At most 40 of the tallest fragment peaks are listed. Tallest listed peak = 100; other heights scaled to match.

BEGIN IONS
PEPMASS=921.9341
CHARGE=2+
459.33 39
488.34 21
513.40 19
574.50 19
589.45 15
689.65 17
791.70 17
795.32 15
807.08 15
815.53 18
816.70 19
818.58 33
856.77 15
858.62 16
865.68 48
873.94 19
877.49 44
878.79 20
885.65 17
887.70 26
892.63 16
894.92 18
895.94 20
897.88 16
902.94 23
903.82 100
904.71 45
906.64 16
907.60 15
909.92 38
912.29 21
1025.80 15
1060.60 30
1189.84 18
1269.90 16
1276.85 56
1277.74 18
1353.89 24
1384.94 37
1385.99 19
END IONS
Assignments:
- 459.33: y5
- 574.50: y6
- 689.65: y7
- 818.58: y8
- 1060.60: y10
- 1189.84: y11
- 1276.85: y12
- 865.68: y16^2+
- 1025.80: b9
- 1269.90: b11
- 1384.94: b12
- 856.77: y16-H2O^2+
- 1277.74: y12 isotope
- 1385.99: b12 isotope
Match: LPQDLSEEIEDDPTGGK, probability 99%
Modified residues: none | Theoretical neutral mass: 1841.8531 Da | Error: +0.3 ppm | Explained intensity: 37% | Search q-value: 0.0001

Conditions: The sample was prepared from Selaginella moellendorffii. Recorded for this sample: run type: fraction series; material: green tissue; extract: native protein extract, size exclusion chromatography; fraction: SEC fraction 20. Enzyme: trypsin. Acquisition instrument: Orbitrap Fusion Lumos. Fragment masses are of low resolution, good to about 0.5 m/z.